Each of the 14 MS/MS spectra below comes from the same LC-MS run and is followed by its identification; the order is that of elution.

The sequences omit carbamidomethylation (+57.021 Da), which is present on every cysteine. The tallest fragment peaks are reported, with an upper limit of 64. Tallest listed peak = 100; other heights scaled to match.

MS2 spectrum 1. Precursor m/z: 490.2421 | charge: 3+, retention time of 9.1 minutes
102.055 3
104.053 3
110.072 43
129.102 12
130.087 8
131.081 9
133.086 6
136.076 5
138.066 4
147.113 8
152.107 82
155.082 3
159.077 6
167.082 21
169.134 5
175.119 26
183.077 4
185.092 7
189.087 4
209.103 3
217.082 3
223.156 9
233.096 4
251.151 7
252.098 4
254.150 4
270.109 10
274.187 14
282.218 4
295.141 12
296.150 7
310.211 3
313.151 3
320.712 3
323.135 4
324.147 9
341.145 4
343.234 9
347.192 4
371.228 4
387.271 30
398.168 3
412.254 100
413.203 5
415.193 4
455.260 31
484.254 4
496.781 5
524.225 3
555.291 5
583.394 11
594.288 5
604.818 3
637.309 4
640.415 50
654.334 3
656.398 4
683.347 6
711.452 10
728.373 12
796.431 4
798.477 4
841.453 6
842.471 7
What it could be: {"EMSEK(cr)LQAHAEK": "90%"}
Mods: crotonylation on K5 | Elemental formula: C62H101N17O22S | Precursor error: +1.2 ppm | Backbone bonds with an ion: 8 of 11 | Protein match: Agmatinase (speB, P60652) | Position in protein: 100-111 | Organism: Escherichia coli
Annotation:
147.113 y1
347.192 y3
484.254 y4
555.291 y5
683.347 y6
796.431 y7
496.781 y8^2
604.818 y10^2
129.102 y1-18
130.087 y1-17
102.055 a1
233.096 a2
104.053 M immonium
110.072 H immonium

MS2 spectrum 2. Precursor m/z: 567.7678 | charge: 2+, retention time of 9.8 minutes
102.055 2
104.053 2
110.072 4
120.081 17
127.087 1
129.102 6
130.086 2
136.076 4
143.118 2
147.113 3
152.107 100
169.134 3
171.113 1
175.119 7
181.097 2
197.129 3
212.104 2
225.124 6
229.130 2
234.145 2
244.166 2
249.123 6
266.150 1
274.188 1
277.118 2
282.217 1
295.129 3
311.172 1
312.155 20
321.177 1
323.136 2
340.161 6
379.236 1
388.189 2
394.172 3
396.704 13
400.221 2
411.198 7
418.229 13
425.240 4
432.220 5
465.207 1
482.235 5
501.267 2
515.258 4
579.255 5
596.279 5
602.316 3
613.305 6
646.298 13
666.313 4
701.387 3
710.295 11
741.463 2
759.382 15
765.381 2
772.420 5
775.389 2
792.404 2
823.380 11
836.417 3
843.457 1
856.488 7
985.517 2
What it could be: {"DK(cr)IMM(ox)GAER": "98%"}
Mods: crotonylation on K2 and oxidation on M5 | Elemental formula: C46H79N13O16S2 | Precursor error: +0.1 ppm | Backbone bonds with an ion: 5 of 8 | Protein match: ATP-dependent zinc metalloprotease FtsH (ftsH, Q8X9L0) | Position in protein: 390-398 | Organism: Escherichia coli
Annotation:
175.119 y1
432.220 y4
579.255 y5
710.295 y6
823.380 y7
312.155 b2
425.240 b3
515.258 y5-64
646.298 y6-64
759.382 y7-64
295.129 b2-17
102.055 E immonium
104.053 M immonium

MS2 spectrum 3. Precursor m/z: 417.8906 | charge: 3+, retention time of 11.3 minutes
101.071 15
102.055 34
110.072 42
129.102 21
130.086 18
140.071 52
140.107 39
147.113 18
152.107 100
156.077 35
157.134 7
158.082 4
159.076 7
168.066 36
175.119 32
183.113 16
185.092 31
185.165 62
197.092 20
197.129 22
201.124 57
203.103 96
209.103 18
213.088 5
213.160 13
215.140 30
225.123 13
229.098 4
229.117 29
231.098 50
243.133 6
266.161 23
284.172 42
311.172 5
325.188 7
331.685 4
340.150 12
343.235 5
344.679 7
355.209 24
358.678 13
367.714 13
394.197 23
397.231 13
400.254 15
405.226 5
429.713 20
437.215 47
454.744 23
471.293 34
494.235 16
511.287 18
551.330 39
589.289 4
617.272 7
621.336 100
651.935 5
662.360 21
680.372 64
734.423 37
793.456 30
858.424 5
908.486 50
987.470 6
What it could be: {"TELDIEK(cr)AHK": "99%"}
Mods: crotonylation on K7 | Elemental formula: C55H90N14O19 | Precursor error: -0.6 ppm | Backbone bonds with an ion: 8 of 9 | Protein match: Protein GrpE (grpE, Q7ABI1) | Position in protein: 76-85 | Organism: Escherichia coli
Annotation:
147.113 y1
284.172 y2
355.209 y3
551.330 y4
680.372 y5
793.456 y6
397.231 y6^2
908.486 y7
454.744 y7^2
511.287 y8^2
231.098 b2
129.102 y1-18
130.086 y1-17
266.161 y2-18
662.360 y5-18
331.685 y5-18^2
213.088 b2-18
203.103 a2
405.226 internal K(cr)AH
102.055 E immonium
110.072 H immonium

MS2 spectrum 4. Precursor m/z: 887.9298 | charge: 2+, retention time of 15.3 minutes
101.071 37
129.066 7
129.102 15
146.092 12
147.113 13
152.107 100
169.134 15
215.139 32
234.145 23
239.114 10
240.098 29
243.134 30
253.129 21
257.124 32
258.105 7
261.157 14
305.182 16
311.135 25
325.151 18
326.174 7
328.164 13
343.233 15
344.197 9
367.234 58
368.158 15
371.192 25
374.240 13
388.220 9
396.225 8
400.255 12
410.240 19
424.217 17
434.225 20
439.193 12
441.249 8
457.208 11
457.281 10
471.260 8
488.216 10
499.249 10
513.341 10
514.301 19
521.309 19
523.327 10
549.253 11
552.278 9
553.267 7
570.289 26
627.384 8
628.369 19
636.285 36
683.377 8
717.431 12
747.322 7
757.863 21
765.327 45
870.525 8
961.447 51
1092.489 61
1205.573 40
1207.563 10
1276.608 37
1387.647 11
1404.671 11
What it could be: {"LEQQALMK(cr)ESDEASK": "99%"}
Mods: crotonylation on K8 | Elemental formula: C74H123N19O29S | Precursor error: -0.2 ppm | Backbone bonds with an ion: 13 of 14 | Protein match: Chaperone protein ClpB (clpB, P63285) | Position in protein: 424-438 | Organism: Escherichia coli
Annotation:
147.113 y1
234.145 y2
305.182 y3
434.225 y4
549.253 y5
636.285 y6
765.327 y7
961.447 y8
1092.489 y9
1205.573 y10
1276.608 y11
1404.671 y12
243.134 b2
371.192 b3
499.249 b4
570.289 b5
683.377 b6
129.102 y1-18
747.322 y7-18
1387.647 y12-17
757.863 y13-18^2
552.278 b5-18
553.267 b5-17
215.139 a2
471.260 a4
257.124 internal QQ
326.174 internal K(cr)E
328.164 internal QQA
441.249 internal QQAL
457.208 internal MK(cr)E
101.071 Q immonium

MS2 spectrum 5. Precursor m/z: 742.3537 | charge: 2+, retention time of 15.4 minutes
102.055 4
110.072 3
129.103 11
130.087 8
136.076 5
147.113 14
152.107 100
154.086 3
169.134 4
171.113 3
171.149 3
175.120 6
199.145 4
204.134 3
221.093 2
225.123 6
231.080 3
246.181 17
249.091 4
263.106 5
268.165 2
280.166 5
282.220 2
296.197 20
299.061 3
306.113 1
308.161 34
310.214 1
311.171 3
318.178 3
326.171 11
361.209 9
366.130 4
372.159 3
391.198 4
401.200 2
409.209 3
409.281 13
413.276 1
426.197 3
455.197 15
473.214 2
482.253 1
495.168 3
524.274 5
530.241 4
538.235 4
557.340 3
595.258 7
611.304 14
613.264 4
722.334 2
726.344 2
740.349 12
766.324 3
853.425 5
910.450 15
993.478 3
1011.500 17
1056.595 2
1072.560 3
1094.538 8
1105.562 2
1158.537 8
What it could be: {"EK(cr)M(ox)TGLESYDVK": "99%"}
Mods: crotonylation on K2 and oxidation on M3 | Elemental formula: C64H102N14O24S | Precursor error: +1.1 ppm | Backbone bonds with an ion: 10 of 11
Annotation:
147.113 y1
246.181 y2
361.209 y3
524.274 y4
611.304 y5
740.349 y6
853.425 y7
910.450 y8
1011.500 y9
1158.537 y10
326.171 b2
129.103 y1-18
130.087 y1-17
722.334 y6-18
1094.538 y10-64
308.161 b2-18
409.209 b3-64
455.197 b3-18
613.264 b5-18
726.344 b6-18
102.055 a1
171.113 internal GL
231.080 internal M(ox)T-18
249.091 internal M(ox)T
306.113 internal M(ox)TG
366.130 internal SYD
401.200 internal TGLE
136.076 Y immonium

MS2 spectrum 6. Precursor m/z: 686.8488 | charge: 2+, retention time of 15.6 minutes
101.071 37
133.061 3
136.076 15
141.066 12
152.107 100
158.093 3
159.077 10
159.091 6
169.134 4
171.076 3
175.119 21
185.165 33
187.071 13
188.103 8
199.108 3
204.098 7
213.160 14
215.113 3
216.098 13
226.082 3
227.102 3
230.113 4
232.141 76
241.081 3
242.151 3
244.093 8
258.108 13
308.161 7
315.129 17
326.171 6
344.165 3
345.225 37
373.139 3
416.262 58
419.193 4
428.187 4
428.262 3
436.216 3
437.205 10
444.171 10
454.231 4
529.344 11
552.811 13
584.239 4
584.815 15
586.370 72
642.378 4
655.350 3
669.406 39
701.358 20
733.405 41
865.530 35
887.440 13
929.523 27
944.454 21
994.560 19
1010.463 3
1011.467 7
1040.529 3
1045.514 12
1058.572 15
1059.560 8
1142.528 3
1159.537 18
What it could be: {"ADQEK(cr)M(ox)GLALGR": "99%"}
Mods: crotonylation on K5 and oxidation on M6 | Elemental formula: C57H97N17O20S | Precursor error: +1.0 ppm | Backbone bonds with an ion: 10 of 11 | Protein match: Elongation factor G (fusA, P0A6N0) | Position in protein: 426-437 | Organism: Escherichia coli
Annotation:
175.119 y1
232.141 y2
345.225 y3
416.262 y4
529.344 y5
586.370 y6
733.405 y7
929.523 y8
1058.572 y9
187.071 b2
315.129 b3
444.171 b4
158.093 y1-17
215.113 y2-17
669.406 y7-64
865.530 y8-64
584.815 y10-18^2
1010.463 b9-18
159.077 a2
216.098 internal DQ-28
230.113 internal QE-28
242.151 internal GLA
244.093 internal DQ
258.108 internal QE
308.161 internal EK(cr)-18
326.171 internal EK(cr)
344.165 internal K(cr)M(ox)
454.231 internal QEK(cr)
101.071 Q immonium

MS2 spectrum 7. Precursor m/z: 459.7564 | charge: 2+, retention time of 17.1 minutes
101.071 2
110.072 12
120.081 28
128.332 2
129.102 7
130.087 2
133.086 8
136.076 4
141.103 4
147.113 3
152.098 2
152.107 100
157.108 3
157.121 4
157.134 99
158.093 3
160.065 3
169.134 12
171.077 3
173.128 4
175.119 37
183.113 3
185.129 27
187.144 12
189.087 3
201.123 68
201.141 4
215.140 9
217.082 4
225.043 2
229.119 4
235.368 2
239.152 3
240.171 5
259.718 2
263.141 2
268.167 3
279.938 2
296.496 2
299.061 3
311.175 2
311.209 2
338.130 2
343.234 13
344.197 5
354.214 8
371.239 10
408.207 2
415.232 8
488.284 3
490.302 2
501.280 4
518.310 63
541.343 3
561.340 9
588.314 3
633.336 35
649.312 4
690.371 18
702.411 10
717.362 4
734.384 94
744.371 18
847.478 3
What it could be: {"ALTDFK(cr)R": "99%"}
Mods: crotonylation on K6 | Elemental formula: C42H67N11O12 | Precursor error: +1.3 ppm | Backbone bonds with an ion: 5 of 6 | Protein match: Inducible lysine decarboxylase (cadA, P0A9H4) | Position in protein: 552-558 | Organism: Escherichia coli
Annotation:
175.119 y1
371.239 y2
518.310 y3
633.336 y4
734.384 y5
185.129 b2
157.108 y1-18
158.093 y1-17
354.214 y2-17
501.280 y3-17
717.362 y5-17
415.232 y6-18^2
268.167 b3-18
157.134 a2
187.144 internal LT-28
189.087 internal TD-28
215.140 internal LT
217.082 internal TD
344.197 internal FK(cr)
120.081 F immonium

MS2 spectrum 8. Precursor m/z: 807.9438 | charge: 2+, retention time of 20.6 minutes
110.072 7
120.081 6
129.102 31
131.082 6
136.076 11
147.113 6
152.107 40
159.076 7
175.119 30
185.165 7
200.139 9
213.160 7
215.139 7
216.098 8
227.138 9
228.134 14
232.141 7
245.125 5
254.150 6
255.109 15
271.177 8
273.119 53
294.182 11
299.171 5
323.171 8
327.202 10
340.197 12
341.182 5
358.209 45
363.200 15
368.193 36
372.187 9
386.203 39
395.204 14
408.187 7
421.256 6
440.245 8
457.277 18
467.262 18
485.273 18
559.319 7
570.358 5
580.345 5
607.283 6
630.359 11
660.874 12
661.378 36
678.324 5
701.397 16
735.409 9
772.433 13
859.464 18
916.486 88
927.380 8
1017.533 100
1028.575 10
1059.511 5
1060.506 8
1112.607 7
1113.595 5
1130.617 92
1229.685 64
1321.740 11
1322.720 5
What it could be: {"SAGGIVLTGSAAAK(cr)STR": "99%"}
Mods: crotonylation on K14 | Elemental formula: C68H119N21O24 | Precursor error: -0.4 ppm | Backbone bonds with an ion: 14 of 16 | Protein match: Co-chaperonin GroES (groES, P0A6G1) | Position in protein: 21-37 | Organism: Escherichia coli
Annotation:
175.119 y1
363.200 y3
559.319 y4
630.359 y5
701.397 y6
772.433 y7
859.464 y8
916.486 y9
1017.533 y10
1130.617 y11
1229.685 y12
159.076 b2
216.098 b3
273.119 b4
386.203 b5
485.273 b6
1112.607 y11-18
1113.595 y11-17
255.109 b4-18
368.193 b5-18
467.262 b6-18
580.345 b7-18
131.082 a2
245.125 a4
358.209 a5
457.277 a6
185.165 internal IV-28
213.160 internal IV
215.139 internal LT
228.134 internal GGI
299.171 internal AGGI
327.202 internal GGIV

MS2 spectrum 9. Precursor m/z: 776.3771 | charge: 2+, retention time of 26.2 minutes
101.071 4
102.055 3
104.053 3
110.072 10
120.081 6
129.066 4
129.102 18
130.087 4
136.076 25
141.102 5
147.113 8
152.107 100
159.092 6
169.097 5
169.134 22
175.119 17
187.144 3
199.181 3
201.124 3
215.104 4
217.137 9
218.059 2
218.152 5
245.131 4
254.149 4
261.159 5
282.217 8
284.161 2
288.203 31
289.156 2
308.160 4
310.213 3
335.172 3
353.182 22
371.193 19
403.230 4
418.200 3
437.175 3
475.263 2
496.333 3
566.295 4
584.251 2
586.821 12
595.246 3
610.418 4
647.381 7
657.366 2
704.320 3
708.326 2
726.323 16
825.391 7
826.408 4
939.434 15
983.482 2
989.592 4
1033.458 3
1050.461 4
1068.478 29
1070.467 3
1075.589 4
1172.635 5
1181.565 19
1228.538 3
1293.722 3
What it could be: {"SSK(cr)LENVCYDIR": "99%"}
Mods: crotonylation on K3 | Elemental formula: C66H106N18O23S | Precursor error: -0.2 ppm | Backbone bonds with an ion: 9 of 11 | Protein match: Glutamate-pyruvate aminotransferase AlaA (alaA, P0A959) | Position in protein: 7-18 | Organism: Escherichia coli
Annotation:
175.119 y1
288.203 y2
403.230 y3
566.295 y4
726.323 y5
825.391 y6
939.434 y7
1068.478 y8
1181.565 y9
371.193 b3
1050.461 y8-18
353.182 b3-18
102.055 E immonium
136.076 Y immonium

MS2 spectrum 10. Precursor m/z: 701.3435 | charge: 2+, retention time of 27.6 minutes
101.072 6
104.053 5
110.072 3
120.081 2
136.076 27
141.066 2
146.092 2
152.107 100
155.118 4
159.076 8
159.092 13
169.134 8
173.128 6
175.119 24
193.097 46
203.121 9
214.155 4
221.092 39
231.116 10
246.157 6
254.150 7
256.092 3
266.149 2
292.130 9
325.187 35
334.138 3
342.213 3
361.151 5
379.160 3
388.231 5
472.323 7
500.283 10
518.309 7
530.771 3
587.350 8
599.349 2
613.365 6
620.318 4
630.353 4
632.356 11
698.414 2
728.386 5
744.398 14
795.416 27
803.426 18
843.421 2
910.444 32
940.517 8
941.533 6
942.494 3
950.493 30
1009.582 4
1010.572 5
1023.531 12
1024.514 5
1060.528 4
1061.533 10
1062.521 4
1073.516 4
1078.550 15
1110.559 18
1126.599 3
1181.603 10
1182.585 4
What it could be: {"GYASLDYNFK(cr)R": "99%"}
Mods: crotonylation on K10 | Elemental formula: C65H92N16O19 | Precursor error: -0.0 ppm | Backbone bonds with an ion: 8 of 10 | Protein match: Elongation factor 4 (lepA, P60787) | Position in protein: 464-474 | Organism: Escherichia coli
Annotation:
175.119 y1
518.309 y3
632.356 y4
795.416 y5
910.444 y6
1023.531 y7
1110.559 y8
1181.603 y9
221.092 b2
292.130 b3
379.160 b4
361.151 b4-18
193.097 a2
120.081 F immonium
136.076 Y immonium

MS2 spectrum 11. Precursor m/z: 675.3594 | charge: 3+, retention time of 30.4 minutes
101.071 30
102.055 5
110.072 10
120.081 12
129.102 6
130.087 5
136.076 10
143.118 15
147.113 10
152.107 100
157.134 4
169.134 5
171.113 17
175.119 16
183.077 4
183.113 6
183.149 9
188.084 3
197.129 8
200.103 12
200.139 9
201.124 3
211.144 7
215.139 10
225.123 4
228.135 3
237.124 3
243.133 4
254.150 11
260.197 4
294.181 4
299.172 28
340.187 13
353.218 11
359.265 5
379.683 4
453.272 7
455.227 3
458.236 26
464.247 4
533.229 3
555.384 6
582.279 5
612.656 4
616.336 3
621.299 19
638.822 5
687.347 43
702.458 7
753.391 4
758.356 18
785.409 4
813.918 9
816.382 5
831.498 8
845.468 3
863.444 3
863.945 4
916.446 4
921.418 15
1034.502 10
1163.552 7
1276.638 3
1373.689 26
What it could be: {"VAQVGK(cr)PLELYHYPADR": "99%"}
Mods: crotonylation on K6 | Elemental formula: C94H142N24O26 | Precursor error: +1.8 ppm | Backbone bonds with an ion: 13 of 16 | Protein match: Maltose/maltodextrin import ATP-binding protein MalK (malK, P68188) | Position in protein: 212-228 | Organism: Escherichia coli
Annotation:
175.119 y1
458.236 y4
621.299 y5
758.356 y6
379.683 y6^2
921.418 y7
1034.502 y8
1163.552 y9
582.279 y9^2
1276.638 y10
638.822 y10^2
1373.689 y11
687.347 y11^2
785.409 y12^2
813.918 y13^2
863.444 y14^2
171.113 b2
299.172 b3
143.118 a2
183.149 internal PL-28
200.103 internal AQ
200.139 internal QV-28
211.144 internal PL
215.139 internal LE-28
225.123 internal LE-18
228.135 internal QV
243.133 internal LE
254.150 internal GK(cr)
294.181 internal K(cr)P
340.187 internal PLE
353.218 internal VGK(cr)
453.272 internal PLEL
616.336 internal PLELY
753.391 internal PLELYH
101.071 Q immonium
102.055 E immonium
110.072 H immonium
136.076 Y immonium
863.945 y14^2 13C

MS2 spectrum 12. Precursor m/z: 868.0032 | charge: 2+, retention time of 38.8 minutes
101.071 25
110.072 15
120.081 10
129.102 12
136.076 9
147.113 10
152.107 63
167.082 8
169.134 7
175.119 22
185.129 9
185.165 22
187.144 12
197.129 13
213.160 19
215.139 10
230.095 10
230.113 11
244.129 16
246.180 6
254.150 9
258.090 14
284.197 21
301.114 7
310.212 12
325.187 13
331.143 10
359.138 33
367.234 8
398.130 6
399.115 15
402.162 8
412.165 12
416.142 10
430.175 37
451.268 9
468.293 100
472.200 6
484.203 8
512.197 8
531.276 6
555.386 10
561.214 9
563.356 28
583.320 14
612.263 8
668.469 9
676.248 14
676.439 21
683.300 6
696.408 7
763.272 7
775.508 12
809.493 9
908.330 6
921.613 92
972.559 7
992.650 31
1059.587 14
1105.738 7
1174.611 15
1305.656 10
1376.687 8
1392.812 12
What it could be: {"ITQGDDLAPGVLK(cr)IVK": "99%"}
Mods: crotonylation on K13 | Elemental formula: C79H135N19O24 | Precursor error: -0.5 ppm | Backbone bonds with an ion: 9 of 15 | Protein match: DNA-directed RNA polymerase subunit beta (rpoB, P0A8V4) | Position in protein: 1036-1051 | Organism: Escherichia coli
Annotation:
147.113 y1
246.180 y2
555.386 y4
668.469 y5
921.613 y8
992.650 y9
1105.738 y10
1392.812 y13
215.139 b2
129.102 y1-18
197.129 b2-18
325.187 b3-18
612.263 b6-18
187.144 a2
254.150 internal PGV
301.114 internal QGD
367.234 internal PGVL
402.162 internal TQGD
416.142 internal QGDD
563.356 internal PGVLK(cr)
676.439 internal PGVLK(cr)I
101.071 Q immonium

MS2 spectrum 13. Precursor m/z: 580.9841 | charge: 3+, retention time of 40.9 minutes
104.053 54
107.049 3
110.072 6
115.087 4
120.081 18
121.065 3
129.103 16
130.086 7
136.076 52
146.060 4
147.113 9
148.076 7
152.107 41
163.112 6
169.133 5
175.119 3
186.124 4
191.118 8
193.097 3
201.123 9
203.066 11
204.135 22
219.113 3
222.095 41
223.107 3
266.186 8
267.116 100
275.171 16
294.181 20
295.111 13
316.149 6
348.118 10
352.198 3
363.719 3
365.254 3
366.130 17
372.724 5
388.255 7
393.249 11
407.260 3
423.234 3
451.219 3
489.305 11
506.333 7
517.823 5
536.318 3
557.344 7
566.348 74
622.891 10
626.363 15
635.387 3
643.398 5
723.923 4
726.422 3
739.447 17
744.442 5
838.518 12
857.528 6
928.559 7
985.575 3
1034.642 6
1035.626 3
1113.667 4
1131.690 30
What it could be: {"MYSDLPK(cr)VLHTLAGK": "99%"}
Mods: crotonylation on K7 | Elemental formula: C80H129N19O22S | Precursor error: +1.4 ppm | Backbone bonds with an ion: 12 of 14 | Protein match: Bifunctional protein GlmU (glmU, P0ACC8) | Position in protein: 19-33 | Organism: Escherichia coli
Annotation:
147.113 y1
204.135 y2
275.171 y3
388.255 y4
489.305 y5
626.363 y6
739.447 y7
838.518 y8
1034.642 y9
517.823 y9^2
1131.690 y10
566.348 y10^2
622.891 y11^2
723.923 y13^2
295.111 b2
129.103 y1-18
130.086 y1-17
186.124 y2-18
557.344 y10-18^2
267.116 a2
203.066 internal SD
266.186 internal PK(cr)-28
294.181 internal PK(cr)
316.149 internal SDL
348.118 internal YSD-18
352.198 internal LHT
366.130 internal YSD
393.249 internal PK(cr)V
423.234 internal HTLA
506.333 internal LPK(cr)V
643.398 internal PK(cr)VLH
744.442 internal PK(cr)VLHT
104.053 M immonium
110.072 H immonium
136.076 Y immonium

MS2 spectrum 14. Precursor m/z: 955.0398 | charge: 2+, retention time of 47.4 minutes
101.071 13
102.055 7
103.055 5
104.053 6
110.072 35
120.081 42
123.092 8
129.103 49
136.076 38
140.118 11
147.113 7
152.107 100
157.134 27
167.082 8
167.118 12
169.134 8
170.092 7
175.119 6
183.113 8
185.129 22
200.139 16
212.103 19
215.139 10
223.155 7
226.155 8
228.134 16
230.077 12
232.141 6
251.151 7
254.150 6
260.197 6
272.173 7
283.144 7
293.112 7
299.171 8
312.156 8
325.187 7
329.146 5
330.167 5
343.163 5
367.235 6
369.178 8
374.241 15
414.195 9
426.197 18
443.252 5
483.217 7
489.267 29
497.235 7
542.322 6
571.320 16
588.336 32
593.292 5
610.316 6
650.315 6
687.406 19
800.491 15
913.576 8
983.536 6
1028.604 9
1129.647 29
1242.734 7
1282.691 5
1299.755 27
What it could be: {"ALNDK(cr)GITDILVVDNLK": "99%"}
Mods: crotonylation on K5 | Elemental formula: C85H145N21O28 | Precursor error: +4.3 ppm | Backbone bonds with an ion: 15 of 16 | Protein match: ADP-L-glycero-D-manno-heptose-6-epimerase (hldD, P67911) | Position in protein: 18-34 | Organism: Escherichia coli
Annotation:
147.113 y1
260.197 y2
374.241 y3
489.267 y4
588.336 y5
687.406 y6
800.491 y7
913.576 y8
1028.604 y9
1129.647 y10
1242.734 y11
1299.755 y12
185.129 b2
299.171 b3
414.195 b4
610.316 b5
129.103 y1-18
167.118 b2-18
593.292 b5-17
650.315 b6-17
157.134 a2
312.156 internal ITD-18
329.146 internal VDN
330.167 internal ITD
343.163 internal LND
367.235 internal K(cr)GI
369.178 internal DK(cr)G
426.197 internal NDK(cr)
443.252 internal ITDI
483.217 internal NDK(cr)G

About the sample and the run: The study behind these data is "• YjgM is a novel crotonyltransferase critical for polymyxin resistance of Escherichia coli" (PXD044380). organism=Escherichia coli. Conditions of this sample: material: whole-cell protein; genotype: wild type; extract: crotonyl-lysine peptide enrichment. Protease: trypsin. Peptides were fragmented with HCD and the spectra were recorded on Q Exactive.